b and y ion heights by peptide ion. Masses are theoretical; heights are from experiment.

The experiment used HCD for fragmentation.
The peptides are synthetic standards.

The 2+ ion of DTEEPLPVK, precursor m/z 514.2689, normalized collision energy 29
147.113 16 y1
217.082 35 b2
246.181 4 y2
277.189 10 y5++
343.234 94 y3
346.124 12 b3
456.318 7 y4
456.755 3 y8++
475.167 8 b4
553.371 100 y5
572.220 2 b5
682.413 35 y6
685.304 2 b6
811.456 73 y7

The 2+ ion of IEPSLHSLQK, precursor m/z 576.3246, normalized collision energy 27
147.113 2 y1
243.134 17 b2
406.735 2 y7++
455.261 100 y8++
475.287 3 y4
519.783 3 y9++
612.346 4 y5
725.430 3 y6
812.462 4 y7
909.515 42 y8

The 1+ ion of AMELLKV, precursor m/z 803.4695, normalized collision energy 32
203.085 31 b2
246.181 41 y2
332.127 100 b3
359.265 19 y3
445.212 71 b4
472.349 7 y4
558.296 14 b5
601.392 3 y5
686.391 2 b6
732.432 2 y6

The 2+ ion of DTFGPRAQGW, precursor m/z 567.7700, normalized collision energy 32
205.097 28 y1
217.082 20 b2
262.119 32 y2
357.688 5 y6++
364.150 2 b3
386.198 2 y7++
390.177 1 y3
421.172 4 b4
459.733 11 y8++
617.315 3 y5
674.326 5 b6
714.368 65 y6
745.363 5 b7
771.390 100 y7
873.421 29 b8
918.458 58 y8
930.443 21 b9

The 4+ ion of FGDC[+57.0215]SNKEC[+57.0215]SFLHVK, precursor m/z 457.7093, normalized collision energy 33
147.113 77 y1
192.124 13 y3++
205.097 33 b2
215.136 7 y5+++
246.181 68 y2
248.666 7 y4++
320.124 21 b3
322.200 7 y5++
365.716 8 y6++
383.240 100 y3
445.731 12 y7++
450.227 3 y11+++
469.687 8 b8++
480.155 6 b4
496.324 83 y4
503.571 22 y12+++
510.253 3 y8++
541.913 5 y13+++
560.920 4 y14+++
574.300 34 y9++
631.322 28 y10++
643.393 47 y5
674.838 74 y11++
730.425 53 y6
754.853 43 y12++
809.325 3 b7
890.455 41 y7
938.367 3 b8
1019.498 26 y8
1147.593 4 y9
1185.430 3 b10

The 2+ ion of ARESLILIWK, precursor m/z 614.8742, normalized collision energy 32
147.113 36 y1
228.146 2 b2
333.192 78 y2
335.698 3 b6++
392.240 6 b7++
446.276 11 y3
448.782 2 b8++
541.821 6 b9++
557.304 7 b5
559.360 5 y4
670.388 35 b6
672.444 1 y5
783.472 77 b7
896.556 100 b8
1001.603 2 y8
1082.636 19 b9